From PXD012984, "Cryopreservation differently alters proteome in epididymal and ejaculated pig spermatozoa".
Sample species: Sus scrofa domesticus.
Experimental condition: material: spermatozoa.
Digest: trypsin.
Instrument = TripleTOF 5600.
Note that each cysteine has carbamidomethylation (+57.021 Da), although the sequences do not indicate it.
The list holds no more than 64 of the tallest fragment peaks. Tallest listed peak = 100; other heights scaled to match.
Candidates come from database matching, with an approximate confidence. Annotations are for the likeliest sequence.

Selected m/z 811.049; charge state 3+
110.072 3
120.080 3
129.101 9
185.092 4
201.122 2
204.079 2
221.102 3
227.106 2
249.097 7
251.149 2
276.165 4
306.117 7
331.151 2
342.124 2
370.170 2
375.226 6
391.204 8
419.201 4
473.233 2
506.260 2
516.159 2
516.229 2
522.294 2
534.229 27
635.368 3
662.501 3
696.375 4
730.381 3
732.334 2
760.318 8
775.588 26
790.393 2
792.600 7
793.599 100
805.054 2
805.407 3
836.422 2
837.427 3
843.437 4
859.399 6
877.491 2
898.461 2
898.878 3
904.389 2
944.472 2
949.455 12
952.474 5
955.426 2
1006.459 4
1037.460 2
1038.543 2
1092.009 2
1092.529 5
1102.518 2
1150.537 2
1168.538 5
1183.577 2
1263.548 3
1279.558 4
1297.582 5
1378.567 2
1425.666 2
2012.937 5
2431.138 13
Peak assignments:
375.23 y3
522.29 y4
635.37 y5
837.43 y7
952.47 y8
1168.54 y10
1297.58 y11
1425.67 y12
836.42 y14(2+)
949.46 y16(2+)
2012.94 y17
1092.01 y19(2+)
249.10 b2
306.12 b3
419.20 b4
534.23 b5
760.32 b7
859.40 b8
1006.46 b9
898.88 b16(2+)
955.43 b17(2+)
129.10 y1-H2O
1150.54 y10-H2O
1279.56 y11-H2O
516.23 b5-H2O
221.10 a2
805.05 p-H2O(3+)
110.07 immonium H
120.08 immonium F
Sequences that fit:
  (-17.03)-QHGLDPEVFKESEDSDIFVEK (confidence 0.99)
Modifications: cyclisation to pyroglutamate on the N-terminus | Formula: C108H159N25O39 | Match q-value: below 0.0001 | Residues the ladder does not order: Q1-H2, P6-E7, S12-E13, S15-D16, V19-K21